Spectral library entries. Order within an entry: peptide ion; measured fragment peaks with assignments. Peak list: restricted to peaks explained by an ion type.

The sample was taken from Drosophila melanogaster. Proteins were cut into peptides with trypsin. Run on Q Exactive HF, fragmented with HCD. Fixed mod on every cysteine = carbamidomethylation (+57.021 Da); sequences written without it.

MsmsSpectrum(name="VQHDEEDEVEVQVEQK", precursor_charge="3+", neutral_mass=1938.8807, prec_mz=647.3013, Mz=[147.113, 201.123, 211.108, 228.135, 229.118, 245.076, 253.094, 257.159, 258.144, 275.171, 339.165, 357.176, 386.204, 404.214, 427.170, 480.221, 503.278, 609.263, 613.331, 614.315, 631.341, 730.409, 738.306, 841.448, 853.332, 859.453, 964.369, 982.373, 1081.442, 1210.486], rel_int=[27, 32, 15, 20, 22, 16, 15, 14, 28, 24, 22, 24, 37, 23, 14, 12, 42, 15, 14, 31, 37, 62, 20, 16, 45, 63, 12, 100, 30, 20], ann=["y(1)", "internal-EV-CO", "b(2)-NH3", "b(2)", "internal-EV", "internal-DE", "internal-HD", "y(2)-H2O", "y(2)-NH3", "y(2)", "internal-EVQ-H2O", "internal-EVQ", "y(3)-H2O", "y(3)", "b(7)++", "b(4)", "y(4)", "b(5)", "y(5)-H2O", "y(5)-NH3", "y(5)", "y(6)", "b(6)", "y(7)-H2O", "b(7)", "y(7)", "b(8)-H2O", "b(8)", "b(9)", "b(10)"])
Certainty: 99%

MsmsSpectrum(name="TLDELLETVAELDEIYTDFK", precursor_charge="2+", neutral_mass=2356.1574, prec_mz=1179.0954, Mz=[187.144, 197.128, 215.138, 243.133, 245.077, 294.181, 330.166, 358.162, 409.209, 441.198, 459.206, 471.244, 510.258, 554.280, 572.290, 673.317, 713.354, 786.398, 897.450, 915.447, 1030.466, 1143.549, 1272.597, 1343.639, 1442.711, 1543.751, 1544.748, 1672.784, 1785.878], rel_int=[18, 13, 15, 16, 39, 21, 20, 81, 9, 36, 50, 10, 37, 38, 23, 69, 11, 19, 20, 13, 21, 42, 43, 100, 20, 44, 47, 45, 19], ann=["a(2)", "b(2)-H2O", "b(2)", "internal-EL", "internal-DE", "y(2)", "b(3)", "internal-LDE", "y(3)", "b(4)-H2O", "b(4)", "internal-LDEL", "y(4)", "b(5)-H2O", "b(5)", "y(5)", "y(12)-NH3++", "y(6)", "b(8)-H2O", "y(7)", "y(8)", "y(9)", "y(10)", "y(11)", "b(13)", "y(13)", "y(13) iso1", "y(14)", "y(15)"])
Certainty: 90%

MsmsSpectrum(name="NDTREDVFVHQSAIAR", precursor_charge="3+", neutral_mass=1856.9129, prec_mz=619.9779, Mz=[158.092, 175.119, 237.135, 266.125, 359.241, 391.717, 441.254, 517.310, 543.622, 564.321, 607.283, 614.309, 627.359, 628.345, 645.368, 671.317, 731.297, 782.427, 830.364, 881.494, 949.438, 977.432, 1048.506, 1076.500], rel_int=[6, 20, 20, 9, 6, 56, 7, 71, 28, 7, 12, 13, 10, 14, 100, 7, 34, 55, 37, 11, 9, 51, 30, 60], ann=["y(1)-NH3", "y(1)", "internal-VH", "internal-HQ", "y(3)", "y(7)++", "y(8)++", "y(5)", "y(14)+++", "y(10)++", "b(10)++", "parent-NH3+++", "y(6)-H2O", "y(6)-NH3", "y(6)", "b(11)++", "b(6)", "y(7)", "b(7)", "y(8)", "a(8)", "b(8)", "a(9)", "b(9)"])
Certainty: 99%

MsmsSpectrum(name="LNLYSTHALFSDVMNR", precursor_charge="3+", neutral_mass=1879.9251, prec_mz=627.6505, Mz=[136.075, 175.119, 200.139, 209.105, 211.109, 228.135, 326.145, 341.217, 420.202, 519.270, 595.297, 673.322, 721.332, 770.869, 868.406, 884.423, 981.480, 1052.517, 1189.569], rel_int=[55, 32, 14, 13, 14, 100, 8, 10, 9, 37, 10, 11, 52, 11, 64, 11, 59, 64, 10], ann=["immonium Y", "y(1)", "a(2)", "internal-HA", "b(2)-NH3", "b(2)", "internal-STH", "b(3)", "y(3)", "y(4)", "y(10)++", "b(12)-NH3++", "y(6)", "y(13)++", "y(7)", "y(15)++", "y(8)", "y(9)", "y(10)"])
Certainty: 99%

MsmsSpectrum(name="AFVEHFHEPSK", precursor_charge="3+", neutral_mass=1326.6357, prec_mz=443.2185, Mz=[110.072, 120.081, 129.102, 130.086, 147.113, 191.118, 201.124, 216.135, 219.113, 219.148, 229.117, 234.145, 247.143, 249.097, 257.138, 267.108, 285.133, 313.186, 331.197, 366.177, 414.177, 432.207, 441.216, 460.241, 496.732, 505.738, 513.245, 551.238, 555.270, 597.299, 628.807, 744.368, 881.419], rel_int=[21, 100, 19, 10, 18, 60, 12, 3, 10, 9, 2, 10, 2, 8, 2, 11, 7, 3, 31, 12, 9, 2, 19, 7, 11, 8, 2, 6, 15, 8, 3, 15, 6], ann=["immonium H", "immonium F", "y(1)-H2O", "y(1)-NH3", "y(1)", "a(2)", "internal-VE-CO", "y(2)-H2O", "b(2)", "internal-FV-CO", "internal-VE", "y(2)", "internal-FV", "internal-EH-H2O", "internal-HF-CO", "internal-EH", "internal-HF", "y(3)-H2O", "y(3)", "b(6)++", "internal-EHF", "y(7)-H2O++", "y(7)++", "y(4)", "y(8)-H2O++", "y(8)++", "internal-FVEH", "internal-EHFH", "y(9)++", "y(5)", "y(10)++", "y(6)", "y(7)"])
Certainty: 99%